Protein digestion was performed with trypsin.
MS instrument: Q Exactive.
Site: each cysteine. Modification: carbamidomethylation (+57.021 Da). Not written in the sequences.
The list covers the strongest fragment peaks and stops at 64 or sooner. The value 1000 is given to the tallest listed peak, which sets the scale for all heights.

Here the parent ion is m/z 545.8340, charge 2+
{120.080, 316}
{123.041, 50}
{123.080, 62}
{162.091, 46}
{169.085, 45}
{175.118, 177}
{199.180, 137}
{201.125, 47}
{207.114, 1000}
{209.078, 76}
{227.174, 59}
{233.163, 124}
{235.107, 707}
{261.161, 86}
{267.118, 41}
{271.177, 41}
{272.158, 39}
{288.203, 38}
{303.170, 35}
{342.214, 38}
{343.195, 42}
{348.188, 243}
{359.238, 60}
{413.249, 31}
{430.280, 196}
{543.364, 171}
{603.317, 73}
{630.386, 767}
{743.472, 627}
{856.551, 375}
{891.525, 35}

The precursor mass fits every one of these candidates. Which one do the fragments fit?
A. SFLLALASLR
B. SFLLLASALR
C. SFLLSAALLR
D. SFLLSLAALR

Candidate D. Match counts for b and y ions: 7 for A, 8 for B, 8 for C and 10 for D.

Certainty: confident, 99%
Explained peaks:
imm. F 120.08
y1 175.12
int LL-28 199.18
a2 207.11
int LL 227.17
int FL-28 233.16
b2 235.11
int FL 261.16
y2-17 271.18
int SLA 272.16
y2 288.20
y3-17 342.21
int SLAA 343.20
b3 348.19
y3 359.24
y4-17 413.25
y4 430.28
y5 543.36
y6 630.39
y7 743.47
y8 856.55